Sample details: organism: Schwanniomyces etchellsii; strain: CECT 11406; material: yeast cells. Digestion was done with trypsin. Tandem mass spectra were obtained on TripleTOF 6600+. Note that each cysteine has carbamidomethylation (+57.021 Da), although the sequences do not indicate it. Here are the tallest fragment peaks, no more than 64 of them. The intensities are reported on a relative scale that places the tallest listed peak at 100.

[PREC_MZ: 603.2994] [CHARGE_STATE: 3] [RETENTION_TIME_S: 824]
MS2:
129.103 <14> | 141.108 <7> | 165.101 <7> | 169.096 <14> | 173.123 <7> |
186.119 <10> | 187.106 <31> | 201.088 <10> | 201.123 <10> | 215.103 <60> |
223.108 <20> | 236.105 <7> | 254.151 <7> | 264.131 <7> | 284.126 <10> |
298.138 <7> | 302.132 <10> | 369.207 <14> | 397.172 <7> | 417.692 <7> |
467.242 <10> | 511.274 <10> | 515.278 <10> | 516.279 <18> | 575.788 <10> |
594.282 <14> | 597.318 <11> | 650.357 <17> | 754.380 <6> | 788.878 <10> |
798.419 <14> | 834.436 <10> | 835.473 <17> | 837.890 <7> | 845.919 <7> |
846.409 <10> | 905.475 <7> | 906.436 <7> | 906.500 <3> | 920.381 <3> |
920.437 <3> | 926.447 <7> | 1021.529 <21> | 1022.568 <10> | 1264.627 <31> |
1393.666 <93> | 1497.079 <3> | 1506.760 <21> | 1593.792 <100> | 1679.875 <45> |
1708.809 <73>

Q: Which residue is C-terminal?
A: Arginine, R.

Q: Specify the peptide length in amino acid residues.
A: 16 residues.

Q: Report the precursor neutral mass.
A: It is 1806.876 Da, since (m/z − 1.00728) × 3 gives that value.

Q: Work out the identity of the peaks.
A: 187.106 -> a_2, 201.123 -> SI internal, 215.103 -> b_2, 284.126 -> b_3-H2O, 302.132 -> b_3, 511.274 -> y_9^2, 575.788 -> y_10^2, 650.357 -> y_5, 788.878 -> y_14-NH3^2, 835.473 -> y_7, 845.919 -> y_15-H2O^2, 846.409 -> y_15-NH3^2, 1021.529 -> y_9, 1264.627 -> y_11, 1393.666 -> y_12, 1506.760 -> y_13, 1593.792 -> y_14, 1708.809 -> y_15

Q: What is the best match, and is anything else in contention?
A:
  VDSIENEGEGKFVQTR [99%]

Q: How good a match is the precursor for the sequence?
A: With a calculated m/z of 603.2989, the error comes to +0.9 ppm.

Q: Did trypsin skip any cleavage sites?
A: 1 skipped, after K11.